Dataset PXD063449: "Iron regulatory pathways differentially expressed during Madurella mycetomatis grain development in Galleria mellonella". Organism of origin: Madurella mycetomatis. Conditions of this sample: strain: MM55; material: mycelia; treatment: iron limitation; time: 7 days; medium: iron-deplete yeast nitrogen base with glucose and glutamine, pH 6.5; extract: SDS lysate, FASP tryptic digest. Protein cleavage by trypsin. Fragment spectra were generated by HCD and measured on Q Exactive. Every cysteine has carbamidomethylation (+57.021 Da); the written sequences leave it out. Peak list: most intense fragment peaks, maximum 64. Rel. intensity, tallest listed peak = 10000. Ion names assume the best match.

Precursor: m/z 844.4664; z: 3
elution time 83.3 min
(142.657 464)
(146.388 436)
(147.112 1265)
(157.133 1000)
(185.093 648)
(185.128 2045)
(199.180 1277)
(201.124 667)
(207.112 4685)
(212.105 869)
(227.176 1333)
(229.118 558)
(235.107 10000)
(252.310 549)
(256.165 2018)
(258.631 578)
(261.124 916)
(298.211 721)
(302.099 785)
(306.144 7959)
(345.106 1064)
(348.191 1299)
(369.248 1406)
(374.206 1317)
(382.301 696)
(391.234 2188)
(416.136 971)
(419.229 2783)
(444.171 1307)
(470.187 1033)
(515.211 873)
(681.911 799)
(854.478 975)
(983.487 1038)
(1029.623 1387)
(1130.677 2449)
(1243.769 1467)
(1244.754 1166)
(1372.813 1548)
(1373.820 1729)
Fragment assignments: 147.112 = y1, 157.133 = AL-28 internal, 185.128 = AL internal, 199.180 = LI-28 internal, 201.124 = VE-28 internal, 207.112 = a2, 227.176 = LI internal, 229.118 = VE internal, 235.107 = b2, 256.165 = AAL internal, 298.211 = ALI internal, 302.099 = ADD internal, 306.144 = b3, 345.106 = DDN internal, 369.248 = AALI internal, 391.234 = a4, 419.229 = b4, 444.171 = DDNV internal, 1029.623 = y9, 1130.677 = y10, 1243.769 = y11, 1372.813 = y12, 1373.820 = y12+i
Best match: YAALILADDNVEITADKLQTLIK (90%)
Molecular formula: C114H191N27O37
Calculated mass: 2530.3894 Da
Mass error: -4.8 ppm
Share of listed intensity explained: 78%
Bonds covered: 8 of 22
Protein: Large ribosomal subunit protein P1 (MMYC01_201111, A0A175WEH6)
Location: 10-32
Order not fixed by the main ion series: Y1-A2, I5-V11, A15-I22